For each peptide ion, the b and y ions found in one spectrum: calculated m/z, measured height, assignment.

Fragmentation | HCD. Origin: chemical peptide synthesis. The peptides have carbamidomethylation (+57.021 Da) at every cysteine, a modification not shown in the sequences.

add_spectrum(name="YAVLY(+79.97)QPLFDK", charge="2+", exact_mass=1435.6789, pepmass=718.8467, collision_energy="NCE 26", mz=[235.108,601.797,1103.517,990.433,334.176,619.345,552.262,1202.586,409.208,747.404,262.140,447.260,690.290,818.348,1273.623,637.315,147.113,1028.485,522.292,1175.554], I=[100,96,88,82,58,41,34,33,19,16,12,8,7,7,7,6,4,3,2,2], ann=["b2","y9(2+)","y8","y7","b3","y5","y8(2+)","y9","y3","y6","y2","b4","b5","b6","y10","y10(2+)","y1","b8","y4","b9"])

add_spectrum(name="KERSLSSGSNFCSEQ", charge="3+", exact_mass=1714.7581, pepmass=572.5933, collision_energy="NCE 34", mz=[147.076,523.765,597.299,1046.522,677.314,466.743,1193.591,785.352,276.119,932.480,363.151,614.362,701.394,788.426,845.448,423.227,258.145], I=[100,58,31,12,10,7,6,5,4,4,3,3,3,3,3,2,1], ann=["y1","b10(2+)","b11(2+)","b10","b12(2+)","b9(2+)","b11","b14(2+)","y2","b9","y3","b5","b6","b7","b8","b8(2+)","b2"])

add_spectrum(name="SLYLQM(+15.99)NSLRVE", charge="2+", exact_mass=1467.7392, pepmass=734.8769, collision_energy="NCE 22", mz=[634.819,611.816,364.187,403.230,661.350,992.483,864.424,247.129,553.287,201.123,1105.567,717.389,477.271,496.745,603.346,516.314,1222.625,1268.630,605.329,752.365,1066.524,148.060,691.361,866.408,953.440], I=[100,82,70,47,46,42,30,29,26,25,25,23,21,14,14,13,13,12,9,7,6,4,4,4,4], ann=["y10(2+)","b10(2+)","b3","y3","b11(2+)","y8","y7","y2","y9(2+)","b2","y9","y6","b4","y8(2+)","y5","y4","b10","y10","b5","b6","b9","y1","y11(2+)","b7","b8"])

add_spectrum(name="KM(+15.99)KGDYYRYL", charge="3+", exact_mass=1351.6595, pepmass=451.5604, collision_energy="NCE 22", mz=[451.266,614.330,777.393,288.644,612.790,370.176,611.290,389.200,576.281,132.102,539.272,307.668,295.165,529.758,892.420], I=[100,93,92,88,76,26,21,20,14,9,8,7,6,6,6], ann=["y3","y4","y5","b5(2+)","y9(2+)","b6(2+)","b9(2+)","y5(2+)","b5","y1","y8(2+)","y4(2+)","y2","b8(2+)","y6"])

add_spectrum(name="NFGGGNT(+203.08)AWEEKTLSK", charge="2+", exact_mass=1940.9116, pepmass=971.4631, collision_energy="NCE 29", mz=[234.145,1020.536,262.119,834.457,1091.573,448.277,705.414,576.372,347.229,147.113,319.140,376.162,547.226], I=[100,90,88,81,64,61,53,47,46,32,32,12,10], ann=["y2","y8","b2","y7","y9","y4","y6","y5","y3","y1","b3","b4","b6"])

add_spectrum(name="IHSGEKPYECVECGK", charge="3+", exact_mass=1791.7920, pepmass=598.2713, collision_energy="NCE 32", mz=[771.832,251.150,1141.465,592.276,364.165,752.307,571.236,881.349,728.316,204.134,493.208,635.284,840.361,1044.412,338.182,147.113,524.246,375.201,521.254,601.269,650.803,652.341,715.324,376.657,912.457], I=[100,70,50,37,19,18,13,13,12,11,11,11,9,8,7,6,4,2,2,2,2,2,2,1,1], ann=["y13(2+)","b2","y9","y5","y3","y6","y9(2+)","y7","y12(2+)","y2","y4","y10(2+)","y14(2+)","y8","b3","y1","b5","b7(2+)","b9(2+)","b10(2+)","b11(2+)","b6","b12(2+)","y6(2+)","b8"])

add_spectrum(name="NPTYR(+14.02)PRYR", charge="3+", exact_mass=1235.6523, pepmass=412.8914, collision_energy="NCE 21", mz=[561.812,513.286,462.762,212.103,175.119,372.195,531.778], I=[100,84,29,13,6,3,3], ann=["y8(2+)","y7(2+)","y6(2+)","b2","y1","b6(2+)","b8(2+)"])